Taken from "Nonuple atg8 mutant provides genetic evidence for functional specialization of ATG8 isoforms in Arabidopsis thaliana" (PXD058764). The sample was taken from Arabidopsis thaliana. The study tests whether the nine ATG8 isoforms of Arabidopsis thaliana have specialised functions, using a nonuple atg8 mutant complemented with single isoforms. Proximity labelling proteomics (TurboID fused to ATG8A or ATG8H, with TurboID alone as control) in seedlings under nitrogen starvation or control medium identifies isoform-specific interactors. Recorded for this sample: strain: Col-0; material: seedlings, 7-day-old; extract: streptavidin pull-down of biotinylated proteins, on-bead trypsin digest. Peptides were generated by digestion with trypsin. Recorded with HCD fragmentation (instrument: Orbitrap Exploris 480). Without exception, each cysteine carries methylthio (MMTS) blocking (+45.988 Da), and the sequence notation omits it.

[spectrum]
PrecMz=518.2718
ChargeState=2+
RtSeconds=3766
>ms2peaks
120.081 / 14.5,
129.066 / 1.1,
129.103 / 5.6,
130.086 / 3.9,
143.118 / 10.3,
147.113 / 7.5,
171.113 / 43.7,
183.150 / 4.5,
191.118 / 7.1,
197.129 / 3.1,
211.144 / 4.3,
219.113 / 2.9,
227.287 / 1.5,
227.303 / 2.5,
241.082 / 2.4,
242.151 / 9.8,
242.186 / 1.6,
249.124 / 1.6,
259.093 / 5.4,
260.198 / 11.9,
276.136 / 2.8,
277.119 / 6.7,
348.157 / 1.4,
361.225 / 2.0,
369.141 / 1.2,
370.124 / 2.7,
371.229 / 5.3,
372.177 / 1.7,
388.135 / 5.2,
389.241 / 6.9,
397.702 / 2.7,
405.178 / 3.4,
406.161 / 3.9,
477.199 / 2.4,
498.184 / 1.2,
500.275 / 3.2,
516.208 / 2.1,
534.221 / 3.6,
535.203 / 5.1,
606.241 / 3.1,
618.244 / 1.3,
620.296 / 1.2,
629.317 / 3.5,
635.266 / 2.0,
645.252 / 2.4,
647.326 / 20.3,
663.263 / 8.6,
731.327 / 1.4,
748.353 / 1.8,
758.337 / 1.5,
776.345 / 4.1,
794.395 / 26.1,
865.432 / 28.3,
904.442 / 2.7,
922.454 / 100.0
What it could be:
#1 IGAFEEELK (prob. 99%)
Modified residues: none; Molecular formula: C47H74N10O16; Theoretical neutral mass: 1034.5284 Da; Precursor error: +0.6 ppm; Bond coverage: 7 of 8; Neutral mass: 1034.529 Da; Stretches of unproven order: none
What each peak is:
  120.081 imm. F
  129.066 int(GA)
  129.103 y1-18
  130.086 y1-17
  143.118 a2
  147.113 y1
  171.113 b2
  191.118 int(AF-28)
  219.113 int(AF)
  241.082 int(EE-18)
  242.151 b3
  242.186 y2-18
  249.124 int(FE-28)
  259.093 int(EE)
  260.198 y2
  276.136 int(GAF)
  277.119 int(FE)
  348.157 int(AFE)
  370.124 int(EEE-18)
  371.229 y3-18
  372.177 int(EEL)
  388.135 int(EEE)
  389.241 y3
  397.702 y6^2
  405.178 int(GAFE)
  406.161 int(FEE)
  477.199 int(AFEE)
  500.275 y4-18
  535.203 int(FEEE)
  629.317 y5-18
  647.326 y5
  748.353 a7
  758.337 b7-18
  776.345 b7
  794.395 y6
  865.432 y7
  904.442 y8-18
  922.454 y8